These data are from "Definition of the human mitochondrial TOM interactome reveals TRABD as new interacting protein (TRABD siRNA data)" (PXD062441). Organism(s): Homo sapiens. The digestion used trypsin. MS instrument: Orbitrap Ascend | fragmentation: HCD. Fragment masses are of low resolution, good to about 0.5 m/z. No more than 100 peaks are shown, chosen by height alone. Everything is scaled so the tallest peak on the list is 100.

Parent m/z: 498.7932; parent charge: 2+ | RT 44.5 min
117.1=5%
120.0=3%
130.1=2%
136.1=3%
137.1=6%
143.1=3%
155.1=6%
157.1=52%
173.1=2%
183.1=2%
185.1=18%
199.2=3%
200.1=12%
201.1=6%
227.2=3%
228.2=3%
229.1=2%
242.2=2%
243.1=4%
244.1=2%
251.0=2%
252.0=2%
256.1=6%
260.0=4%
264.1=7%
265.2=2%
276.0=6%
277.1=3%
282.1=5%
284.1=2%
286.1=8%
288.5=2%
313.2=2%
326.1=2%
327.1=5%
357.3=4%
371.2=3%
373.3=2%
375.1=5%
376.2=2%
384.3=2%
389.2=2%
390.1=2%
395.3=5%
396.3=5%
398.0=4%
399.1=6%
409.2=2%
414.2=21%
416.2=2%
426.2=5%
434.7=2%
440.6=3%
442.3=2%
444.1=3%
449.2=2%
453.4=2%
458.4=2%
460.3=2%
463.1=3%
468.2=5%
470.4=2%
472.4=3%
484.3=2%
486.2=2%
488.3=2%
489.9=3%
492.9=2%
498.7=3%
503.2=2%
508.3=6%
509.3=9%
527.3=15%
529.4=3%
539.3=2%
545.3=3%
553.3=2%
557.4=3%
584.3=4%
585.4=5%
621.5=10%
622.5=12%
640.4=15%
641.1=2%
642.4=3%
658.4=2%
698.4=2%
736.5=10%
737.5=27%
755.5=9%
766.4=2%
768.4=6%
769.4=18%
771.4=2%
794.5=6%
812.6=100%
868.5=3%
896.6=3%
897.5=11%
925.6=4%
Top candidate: ALGDLISATK[Label:13C(6)15N(2)] (prob. 99%)
Modifications: a heavy SILAC label on K10
Intensity explained: 49%
Backbone bonds with an ion: 8 of 9
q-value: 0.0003
From protein: Talin-1 (TLN1, Q9Y490)
Protein positions: 2090-2099
Neutral mass: 995.572 Da
Residues whose order the peaks leave open: S7-A8
Fragment ions: y1-H2O = 137.1, y1 = 155.1, a2 = 157.1, b2 = 185.1, y2 = 256.1, b4 = 357.3, y4 = 414.2, y5-H2O = 509.3, y5 = 527.3, y6-H2O = 622.5, y6 = 640.4, y7-H2O = 737.5, y7 = 755.5, y8 = 812.6, y9 = 925.6